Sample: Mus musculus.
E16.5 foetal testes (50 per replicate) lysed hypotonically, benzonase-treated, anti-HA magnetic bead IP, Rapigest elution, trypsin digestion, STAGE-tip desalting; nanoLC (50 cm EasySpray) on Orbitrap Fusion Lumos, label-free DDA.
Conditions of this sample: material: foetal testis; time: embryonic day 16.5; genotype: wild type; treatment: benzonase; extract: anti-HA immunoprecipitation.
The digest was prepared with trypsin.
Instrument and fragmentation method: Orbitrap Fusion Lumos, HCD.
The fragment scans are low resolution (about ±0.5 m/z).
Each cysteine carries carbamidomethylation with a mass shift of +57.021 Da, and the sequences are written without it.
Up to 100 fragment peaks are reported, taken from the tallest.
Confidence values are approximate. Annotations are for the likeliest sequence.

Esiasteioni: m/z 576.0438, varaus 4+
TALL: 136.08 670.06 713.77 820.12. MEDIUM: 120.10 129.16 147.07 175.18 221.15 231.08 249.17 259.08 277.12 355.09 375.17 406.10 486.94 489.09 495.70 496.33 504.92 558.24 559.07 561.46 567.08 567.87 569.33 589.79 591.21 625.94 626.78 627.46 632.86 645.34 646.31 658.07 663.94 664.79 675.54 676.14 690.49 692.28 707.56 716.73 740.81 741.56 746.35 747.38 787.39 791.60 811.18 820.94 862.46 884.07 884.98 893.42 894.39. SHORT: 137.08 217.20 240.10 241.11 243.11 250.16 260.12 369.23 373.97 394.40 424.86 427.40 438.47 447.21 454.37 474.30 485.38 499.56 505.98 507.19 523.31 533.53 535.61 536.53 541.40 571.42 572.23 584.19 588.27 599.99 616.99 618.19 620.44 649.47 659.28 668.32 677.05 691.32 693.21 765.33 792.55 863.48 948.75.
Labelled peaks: [(175.18, "y1"), (504.92, "y7++"), (561.46, "y8++"), (625.94, "y9++"), (690.49, "y10++"), (820.12, "y13++"), (884.07, "y14++"), (589.79, "y14+++"), (632.86, "y15+++"), (713.77, "y17+++"), (277.12, "b2"), (406.10, "b3"), (591.21, "b10++"), (645.34, "b5-H2O"), (249.17, "a2"), (692.28, "a6"), (670.06, "y16-H2O+++ or y16-NH3+++"), (791.60, "y12++ or b13++"), (136.08, "Imm-Y"), (646.31, "b5-H2O M+1")]
Match: YLEEKGTTEEICQIYLRR (0.99)
Calculated monoisotopic mass: 2300.1471 Da; Bonds covered: 10 of 17; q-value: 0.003; Protein match: Eukaryotic translation initiation factor 3 subunit C (Eif3c, Q8R1B4)